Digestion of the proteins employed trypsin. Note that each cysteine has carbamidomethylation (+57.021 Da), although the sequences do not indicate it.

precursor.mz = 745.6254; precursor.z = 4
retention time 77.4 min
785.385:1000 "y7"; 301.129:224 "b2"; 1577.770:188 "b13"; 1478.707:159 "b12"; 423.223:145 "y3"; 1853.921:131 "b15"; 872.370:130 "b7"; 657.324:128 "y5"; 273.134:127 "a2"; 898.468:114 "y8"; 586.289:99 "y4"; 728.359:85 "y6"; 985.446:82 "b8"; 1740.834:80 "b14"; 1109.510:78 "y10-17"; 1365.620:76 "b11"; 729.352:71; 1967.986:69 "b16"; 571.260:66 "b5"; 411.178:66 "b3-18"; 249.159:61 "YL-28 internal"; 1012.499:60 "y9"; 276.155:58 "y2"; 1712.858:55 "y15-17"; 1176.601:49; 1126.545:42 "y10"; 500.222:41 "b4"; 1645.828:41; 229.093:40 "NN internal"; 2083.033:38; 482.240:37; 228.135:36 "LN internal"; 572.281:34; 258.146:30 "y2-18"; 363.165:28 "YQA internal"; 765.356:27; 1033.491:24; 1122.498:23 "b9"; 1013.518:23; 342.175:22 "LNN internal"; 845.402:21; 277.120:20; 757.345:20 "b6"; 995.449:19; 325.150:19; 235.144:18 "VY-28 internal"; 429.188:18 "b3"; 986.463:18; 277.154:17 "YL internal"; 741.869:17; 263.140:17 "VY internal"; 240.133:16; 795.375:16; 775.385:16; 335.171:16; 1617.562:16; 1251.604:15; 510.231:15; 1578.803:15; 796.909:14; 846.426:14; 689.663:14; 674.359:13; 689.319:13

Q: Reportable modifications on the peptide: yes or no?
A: No, nothing to report.

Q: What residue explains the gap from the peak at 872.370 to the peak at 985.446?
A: A residue mass of 113.084, that of leucine or isoleucine (L/I), matches the observed gap of 113.076.

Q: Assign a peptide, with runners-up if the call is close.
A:
1. HYQAAWDLHKDIVYLNNLGAAYFEK 99%

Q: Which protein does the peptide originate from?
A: STI1 domain-containing protein (SMACR_01394, A0A8S8ZUE7), residues 272 to 296.